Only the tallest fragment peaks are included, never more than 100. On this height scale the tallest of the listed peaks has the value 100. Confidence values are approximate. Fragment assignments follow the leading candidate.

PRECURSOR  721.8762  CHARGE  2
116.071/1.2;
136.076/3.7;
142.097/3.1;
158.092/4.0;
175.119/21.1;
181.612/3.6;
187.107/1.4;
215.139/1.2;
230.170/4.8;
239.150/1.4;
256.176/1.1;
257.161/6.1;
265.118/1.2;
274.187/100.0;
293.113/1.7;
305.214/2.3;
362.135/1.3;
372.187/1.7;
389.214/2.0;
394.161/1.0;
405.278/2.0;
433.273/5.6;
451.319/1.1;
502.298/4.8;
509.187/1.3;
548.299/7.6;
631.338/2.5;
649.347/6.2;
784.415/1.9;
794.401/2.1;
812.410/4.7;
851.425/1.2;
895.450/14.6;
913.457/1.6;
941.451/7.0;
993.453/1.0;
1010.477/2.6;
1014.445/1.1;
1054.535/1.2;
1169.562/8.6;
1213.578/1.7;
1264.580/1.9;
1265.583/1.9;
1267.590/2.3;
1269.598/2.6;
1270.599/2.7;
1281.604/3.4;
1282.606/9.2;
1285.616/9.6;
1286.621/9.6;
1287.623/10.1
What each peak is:
175.119 → y1 +R
274.187 → y2 +V
389.214 → y3 +D
502.298 → y4 +L
631.338 → y5 +E
794.401 → y6 +Y
895.450 → y7 +T
1010.477 → y8 +D
433.273 → b1 +[TMTpro]-Q
548.299 → b2 +D
649.347 → b3 +T
812.410 → b4 +Y
941.451 → b5 +E
1054.535 → b6 +L
1169.562 → b7 +D
158.092 → y1-NH3
256.176 → y2-H2O
257.161 → y2-NH3
372.187 → y3-NH3
993.453 → y8-NH3
405.278 → a1
784.415 → a4
913.457 → a5
265.118 → int. TY
293.113 → int. YE
394.161 → int. TYE
509.187 → int. DTYE
136.076 → Imm-Y
305.214 → tag ion
Candidate sequences:
1. [TMTpro]-QDTYELDVR (confidence 0.99)
Molecular formula: C56[13C]7H100N14[15N]2O22
Theoretical neutral mass: 1441.7374 Da
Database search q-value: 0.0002
Observed mass: 1441.738 Da
Order not shown by the fragments: none

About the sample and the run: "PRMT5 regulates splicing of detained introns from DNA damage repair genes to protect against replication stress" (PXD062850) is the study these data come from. The sample material stems from Homo sapiens. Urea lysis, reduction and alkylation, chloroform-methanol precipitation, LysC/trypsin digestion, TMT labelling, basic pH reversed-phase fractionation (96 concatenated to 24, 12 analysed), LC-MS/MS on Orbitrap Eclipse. Recorded for this sample: material: Merkel cell carcinoma cells. Enzyme: trypsin. The instrument was Orbitrap Eclipse, and the fragmentation method was HCD.